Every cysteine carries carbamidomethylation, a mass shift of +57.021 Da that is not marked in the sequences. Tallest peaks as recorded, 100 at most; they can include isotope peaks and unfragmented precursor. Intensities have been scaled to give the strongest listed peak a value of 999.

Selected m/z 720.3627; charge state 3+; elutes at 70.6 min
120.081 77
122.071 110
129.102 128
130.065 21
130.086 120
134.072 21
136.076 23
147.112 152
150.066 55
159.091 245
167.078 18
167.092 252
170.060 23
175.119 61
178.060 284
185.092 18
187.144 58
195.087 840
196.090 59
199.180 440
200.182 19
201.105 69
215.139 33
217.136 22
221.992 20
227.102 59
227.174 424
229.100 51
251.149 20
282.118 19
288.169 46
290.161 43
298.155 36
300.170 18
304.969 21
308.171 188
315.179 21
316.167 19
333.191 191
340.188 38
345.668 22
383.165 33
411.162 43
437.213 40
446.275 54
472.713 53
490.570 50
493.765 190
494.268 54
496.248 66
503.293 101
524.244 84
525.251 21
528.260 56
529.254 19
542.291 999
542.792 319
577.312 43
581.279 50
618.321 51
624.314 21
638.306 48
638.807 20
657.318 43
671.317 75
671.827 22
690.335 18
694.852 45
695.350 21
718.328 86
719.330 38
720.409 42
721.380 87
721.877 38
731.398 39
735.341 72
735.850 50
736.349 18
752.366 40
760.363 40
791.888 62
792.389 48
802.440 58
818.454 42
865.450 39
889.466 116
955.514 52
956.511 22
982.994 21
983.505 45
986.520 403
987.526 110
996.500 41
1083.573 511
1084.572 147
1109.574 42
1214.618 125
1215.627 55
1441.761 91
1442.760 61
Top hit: GHLESGHPELFHQLMLWK - 0.99
Modifications: none; Theoretical neutral mass: 2158.0782 Da; Error: -5.5 ppm; Observed mass: 2158.066 Da; Order taken from the database: G1-H2, G6-H7, P8-E9
Peak annotations: immonium F = 120.081 | y1-H2O+ = 129.102 | y1-NH3+ = 130.086 | y1+ = 147.112 | immonium W = 159.091 | a2+ = 167.092 | b2+ = 195.087 | b2+ isotope = 196.090 | SGH internal = 282.118 | b3-H2O+ = 290.161 | b3+ = 308.171 | y2-H2O+ = 315.179 | y2-NH3+ = 316.167 | y2+ = 333.191 | ESGH internal = 411.162 | b4+ = 437.213 | y3+ = 446.275 | b9++ = 472.713 | a5+ = 496.248 | b5+ = 524.244 | b5+ isotope = 525.251 | b10++ = 529.254 | y4+ = 577.312 | PELFH internal = 624.314 | b12++ = 671.317 | b7+ = 718.328 | b7+ isotope = 719.330 | b13++ = 735.341 | PELFHQ internal = 752.366 | b14++ = 791.888 | b14++ isotope = 792.389 | y6+ = 818.454 | y7+ = 955.514 | y7+ isotope = 956.511 | y16++ = 982.994 | y11+ = 1441.761 | y11+ isotope = 1442.760
Likely interfering peptide: IIMPPSALDQLSR, 2+, precursor 720.89. Ions: y1+ = 175.119 | b2+ = 227.174 | y4+ = 503.293 | y5+ = 618.321 | y6+ = 731.398 | y7+ = 802.440 | y8+ = 889.466 | y9+ = 986.520 | y10+ = 1083.573 | y11+ = 1214.618

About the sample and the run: This sample is of Mus musculus origin. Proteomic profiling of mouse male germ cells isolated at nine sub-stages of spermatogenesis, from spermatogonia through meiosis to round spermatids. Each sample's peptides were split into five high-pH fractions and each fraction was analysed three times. Sample details: material: male germ cells; fraction: fraction 4. Digestion of the proteins employed trypsin. The instrument in this experiment was Q Exactive HF; ions were fragmented by HCD.